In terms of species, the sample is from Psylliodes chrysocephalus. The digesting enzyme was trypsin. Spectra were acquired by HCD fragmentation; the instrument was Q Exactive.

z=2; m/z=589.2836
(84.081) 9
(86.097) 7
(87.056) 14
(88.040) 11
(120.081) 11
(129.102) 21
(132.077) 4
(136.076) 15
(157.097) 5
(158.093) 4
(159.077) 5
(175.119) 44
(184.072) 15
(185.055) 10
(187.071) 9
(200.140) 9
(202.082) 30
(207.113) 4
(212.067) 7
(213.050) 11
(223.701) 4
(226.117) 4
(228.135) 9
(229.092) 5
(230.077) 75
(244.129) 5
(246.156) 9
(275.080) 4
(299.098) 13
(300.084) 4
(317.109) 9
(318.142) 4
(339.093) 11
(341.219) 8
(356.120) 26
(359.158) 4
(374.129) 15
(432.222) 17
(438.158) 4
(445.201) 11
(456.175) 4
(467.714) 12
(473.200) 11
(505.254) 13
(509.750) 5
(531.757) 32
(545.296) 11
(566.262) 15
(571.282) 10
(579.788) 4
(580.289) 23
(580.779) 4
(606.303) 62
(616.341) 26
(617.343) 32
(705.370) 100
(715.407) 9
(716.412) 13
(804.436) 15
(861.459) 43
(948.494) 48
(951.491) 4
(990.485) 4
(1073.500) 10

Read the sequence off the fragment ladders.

The precursor appears at m/z 589.2836 with charge 2+; its neutral mass is 1176.553 Da.

y ladder from the C-terminus, baseline water + proton = 19.018:
y1 175.119: +156.101 = R
y2 246.156: +71.037 = A
y4 505.254: +259.098 = maybe C(+57.02) + V, or M + Q; order not shown
y5 606.303: +101.049 = T
y6 705.370: +99.067 = V
y7 804.436: +99.066 = V
y8 861.459: +57.023 = G
y9 948.494: +87.035 = S
Last y ion to MH+: 229.07 = maybe D + N; order not shown

b series | from N-terminus | start H+ (1.007):
b2 230.077: +229.070 = maybe D + N; order not shown
b3 317.109: +87.032 = S
b4 374.129: +57.020 = G
b5 473.200: +99.071 = V

That gives [229.070]SGVVT[259.098]AR; these steps do not settle the rest.

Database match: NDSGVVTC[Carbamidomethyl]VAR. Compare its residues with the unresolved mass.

ND weighs 229.070, for the gap of 229.070.
C[Carbamidomethyl]V weighs 259.099, for the gap of 259.098.
Whole peptide: calculated 1176.556 Da, measured 1176.553.

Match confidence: 99%
Matched peaks:
y1: 175.119
y2: 246.156
y4: 505.254
y5: 606.303
y6: 705.370
y7: 804.436
y8: 861.459
y9: 948.494
b2: 230.077
b3: 317.109
b4: 374.129
b5: 473.200
y1-NH3: 158.093
b2-H2O: 212.067
b2-NH3: 213.050
b3-H2O: 299.098
b3-NH3: 300.084
b4-H2O: 356.120
b5-NH3: 456.175
a1: 87.056
a2: 202.082
a5: 445.201
internal GV-CO: 129.102
internal GV: 157.097
internal SGV-H2O: 226.117
internal SGV: 244.129
internal DSGV: 359.158
D immonium: 88.040